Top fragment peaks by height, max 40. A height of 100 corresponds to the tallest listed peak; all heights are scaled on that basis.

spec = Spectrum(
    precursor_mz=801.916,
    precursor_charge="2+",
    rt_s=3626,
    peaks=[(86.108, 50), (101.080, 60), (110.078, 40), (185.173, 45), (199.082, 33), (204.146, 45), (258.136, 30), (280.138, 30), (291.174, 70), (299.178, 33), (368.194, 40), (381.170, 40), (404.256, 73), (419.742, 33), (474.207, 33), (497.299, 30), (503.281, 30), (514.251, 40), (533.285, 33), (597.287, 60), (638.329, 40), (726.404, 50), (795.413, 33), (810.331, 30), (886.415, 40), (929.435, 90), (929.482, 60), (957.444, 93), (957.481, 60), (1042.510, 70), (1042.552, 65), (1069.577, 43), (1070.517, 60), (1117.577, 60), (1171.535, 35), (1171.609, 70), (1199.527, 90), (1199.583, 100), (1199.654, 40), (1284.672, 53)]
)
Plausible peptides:
* IVDRNGAC(+57.02)AIEISGK 0.99
Calculated monoisotopic mass: 1601.8195 Da
Matched intensity: 32%
Bonds covered: 7 of 14
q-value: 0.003
Source protein: Chaperone protein DnaK (dnaK, P55994)
Location: 93-107
Marked peaks:
291.174 → y3
404.256 → y4
474.207 → C(+57.02)AIE internal
533.285 → y5
638.329 → y12 2+
726.404 → b7
886.415 → b8
957.444 → b9
1042.552 → a10
1070.517 → b10
1199.583 → b11

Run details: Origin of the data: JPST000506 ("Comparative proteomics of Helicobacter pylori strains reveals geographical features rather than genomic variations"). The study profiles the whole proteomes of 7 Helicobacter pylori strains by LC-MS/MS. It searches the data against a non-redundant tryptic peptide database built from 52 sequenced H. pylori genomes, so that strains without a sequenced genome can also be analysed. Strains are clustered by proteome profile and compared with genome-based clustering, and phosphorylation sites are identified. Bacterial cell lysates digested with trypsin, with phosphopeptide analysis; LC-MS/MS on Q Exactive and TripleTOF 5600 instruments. Sample details: organism: Helicobacter pylori. Protease: trypsin.